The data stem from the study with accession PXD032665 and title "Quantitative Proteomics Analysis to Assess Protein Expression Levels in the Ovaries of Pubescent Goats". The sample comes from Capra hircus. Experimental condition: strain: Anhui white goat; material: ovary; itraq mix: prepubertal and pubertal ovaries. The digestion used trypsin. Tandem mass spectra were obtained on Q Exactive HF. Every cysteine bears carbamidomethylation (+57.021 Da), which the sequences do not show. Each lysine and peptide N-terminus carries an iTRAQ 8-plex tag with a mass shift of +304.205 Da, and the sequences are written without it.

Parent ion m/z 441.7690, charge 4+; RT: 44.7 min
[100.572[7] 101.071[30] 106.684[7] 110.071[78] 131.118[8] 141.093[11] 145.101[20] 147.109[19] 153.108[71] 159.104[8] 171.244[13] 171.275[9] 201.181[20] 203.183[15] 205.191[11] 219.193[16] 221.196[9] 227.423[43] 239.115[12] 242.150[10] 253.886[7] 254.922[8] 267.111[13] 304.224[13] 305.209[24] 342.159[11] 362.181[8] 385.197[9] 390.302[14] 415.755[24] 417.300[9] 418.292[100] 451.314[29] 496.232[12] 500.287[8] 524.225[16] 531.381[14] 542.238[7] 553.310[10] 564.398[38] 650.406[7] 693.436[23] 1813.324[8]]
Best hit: LLQAGFHELK
Match confidence: very high
Other candidates: nothing close
Modifications: only the fixed ones
Chemical formula: C68[13C]14H134N20[15N]2O20
Calculated monoisotopic mass: 1763.0555 Da
Precursor mass error: -4.9 ppm
Explained intensity: 46%
Bonds covered: 7 of 9
Order not shown by the fragments: A4-F6
Labelled peaks:
[100.572[7][none] 101.071[30][Imm-Q] 106.684[7][none] 110.071[78][Imm-H] 131.118[8][none] 141.093[11][none] 145.101[20][none] 147.109[19][none] 153.108[71][none] 159.104[8][none] 171.244[13][none] 171.275[9][none] 201.181[20][none] 203.183[15][none] 205.191[11][none] 219.193[16][none] 221.196[9][none] 227.423[43][none] 239.115[12][none] 242.150[10][none] 253.886[7][none] 254.922[8][none] 267.111[13][none] 304.224[13][none] 305.209[24][cleaved tag] 342.159[11][none] 362.181[8][none] 385.197[9][none] 390.302[14][a1] 415.755[24][y4²⁺] 417.300[9][none] 418.292[100][b1] 451.314[29][y1] 496.232[12][none] 500.287[8][none] 524.225[16][none] 531.381[14][b2] 542.238[7][none] 553.310[10][y7²⁺] 564.398[38][y2] 650.406[7][none] 693.436[23][y3] 1813.324[8][none]]